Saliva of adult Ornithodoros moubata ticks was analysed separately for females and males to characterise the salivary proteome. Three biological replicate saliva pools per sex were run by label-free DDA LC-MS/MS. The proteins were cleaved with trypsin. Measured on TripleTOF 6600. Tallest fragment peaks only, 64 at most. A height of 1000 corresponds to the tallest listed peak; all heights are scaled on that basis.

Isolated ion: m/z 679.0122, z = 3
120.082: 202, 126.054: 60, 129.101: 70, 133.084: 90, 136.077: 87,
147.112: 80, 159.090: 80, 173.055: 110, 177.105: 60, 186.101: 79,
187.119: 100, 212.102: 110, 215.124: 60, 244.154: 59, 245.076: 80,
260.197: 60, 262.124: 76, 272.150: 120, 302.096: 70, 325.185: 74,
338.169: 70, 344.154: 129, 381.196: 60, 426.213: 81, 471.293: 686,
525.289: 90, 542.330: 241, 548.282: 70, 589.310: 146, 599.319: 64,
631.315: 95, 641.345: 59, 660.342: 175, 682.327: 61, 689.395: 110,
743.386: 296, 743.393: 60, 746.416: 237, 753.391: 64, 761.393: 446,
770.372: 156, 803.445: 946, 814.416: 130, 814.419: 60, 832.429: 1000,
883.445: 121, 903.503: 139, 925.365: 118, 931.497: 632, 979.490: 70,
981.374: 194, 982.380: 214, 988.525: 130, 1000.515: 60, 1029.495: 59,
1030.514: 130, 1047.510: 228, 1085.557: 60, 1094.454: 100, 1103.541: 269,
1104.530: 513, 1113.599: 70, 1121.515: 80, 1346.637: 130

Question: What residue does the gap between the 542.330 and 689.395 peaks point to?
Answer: For a gap of 147.065, the match is phenylalanine (F), with residue mass 147.068.

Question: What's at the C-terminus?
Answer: That is lysine (K).

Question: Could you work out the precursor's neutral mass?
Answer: Subtract 1.00728 from the m/z and multiply the result by 3: 2034.015 Da.

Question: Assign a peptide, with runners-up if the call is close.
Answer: RFGLDATAVGDEGGFAPNIK (secure)

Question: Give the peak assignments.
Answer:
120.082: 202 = imm(F), 126.054: 60 = ?, 129.101: 70 = y1-H2O, 133.084: 90 = ?, 136.077: 87 = ?,
147.112: 80 = y1, 159.090: 80 = ?, 173.055: 110 = internal GD, 177.105: 60 = ?, 186.101: 79 = ?,
187.119: 100 = ?, 212.102: 110 = internal PN, 215.124: 60 = ?, 244.154: 59 = ?, 245.076: 80 = internal DE,
260.197: 60 = y2, 262.124: 76 = ?, 272.150: 120 = ?, 302.096: 70 = internal GDE, 325.185: 74 = internal PNI,
338.169: 70 = ?, 344.154: 129 = ?, 381.196: 60 = b7²⁺, 426.213: 81 = ?, 471.293: 686 = y4,
525.289: 90 = ?, 542.330: 241 = y5, 548.282: 70 = ?, 589.310: 146 = b5, 599.319: 64 = ?,
631.315: 95 = ?, 641.345: 59 = ?, 660.342: 175 = b6, 682.327: 61 = ?, 689.395: 110 = y6,
743.386: 296 = b7-H2O, 743.393: 60 = ?, 746.416: 237 = y7, 753.391: 64 = ?, 761.393: 446 = b7,
770.372: 156 = ?, 803.445: 946 = y8, 814.416: 130 = ?, 814.419: 60 = b8-H2O, 832.429: 1000 = b8,
883.445: 121 = ?, 903.503: 139 = a9, 925.365: 118 = ?, 931.497: 632 = b9, 979.490: 70 = ?,
981.374: 194 = ?, 982.380: 214 = ?, 988.525: 130 = b10, 1000.515: 60 = ?, 1029.495: 59 = y10-H2O,
1030.514: 130 = ?, 1047.510: 228 = y10, 1085.557: 60 = ?, 1094.454: 100 = ?, 1103.541: 269 = b11,
1104.530: 513 = y11, 1113.599: 70 = ?, 1121.515: 80 = ?, 1346.637: 130 = b14

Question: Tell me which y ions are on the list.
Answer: y1, y2, y4, y5, y6, y7, y8, y10 and y11.

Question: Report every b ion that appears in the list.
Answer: b5, b6, b7, b8, b9, b10, b11 and b14.

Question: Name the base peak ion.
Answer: m/z 832.429, ion b8, the first 8 residues (RFGLDATA), charge 1+.

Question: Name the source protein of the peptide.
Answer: Enolase (A0A1Z5L6J9), residues 199 to 218; the same sequence is also encoded elsewhere (other genes: 1).